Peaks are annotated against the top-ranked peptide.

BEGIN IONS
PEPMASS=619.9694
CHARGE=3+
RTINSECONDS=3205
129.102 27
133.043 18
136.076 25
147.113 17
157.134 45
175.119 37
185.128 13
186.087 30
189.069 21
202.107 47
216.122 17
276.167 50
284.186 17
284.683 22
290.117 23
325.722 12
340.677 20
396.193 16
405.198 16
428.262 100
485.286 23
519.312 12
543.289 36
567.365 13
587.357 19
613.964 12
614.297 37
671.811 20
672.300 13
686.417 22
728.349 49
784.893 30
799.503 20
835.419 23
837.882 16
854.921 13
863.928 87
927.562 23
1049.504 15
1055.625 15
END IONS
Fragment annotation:
175.119	y1 +R
428.262	y4 +GPV
543.289	y5 +D
340.677	y6²⁺ +H
405.198	y7²⁺ +E
614.297	y10²⁺ +RFD
671.811	y11²⁺ +D
728.349	y12²⁺ +L
784.893	y13²⁺ +L
835.419	y14²⁺ +T
863.928	y15²⁺ +G
189.069	b2 +MG
290.117	b3 +T
1049.504	b9
396.193	y7-H2O²⁺
854.921	y15-H2O²⁺
613.964	precursor-H2O³⁺
Likeliest peptide: MGTLLDRFDEHDGPVR (prob. 0.99)
Formula: C79H124N24O26S
Calculated monoisotopic mass: 1856.8839 Da
Matched intensity: 52%
Bonds covered: 11 of 15
Protein's organism: Ectocarpus siliculosus
Residues whose order the peaks leave open: R7-D9, G13-V15
Likely co-fragmented peptide: GQQGALVVVDRV, 2+, precursor 620.85. Ions: b2 186.087, y6 686.417, y7 799.503, y9 927.562, y10 1055.625

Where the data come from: The sample derives from Ectocarpus siliculosus. The sample: strain: Ec32; material: histones from isolated nuclei; extract: acid-extracted histones, SDS-PAGE gel band, protease digest. Digestion was done with trypsin. How were the spectra acquired? On Q Exactive HF-X, using HCD.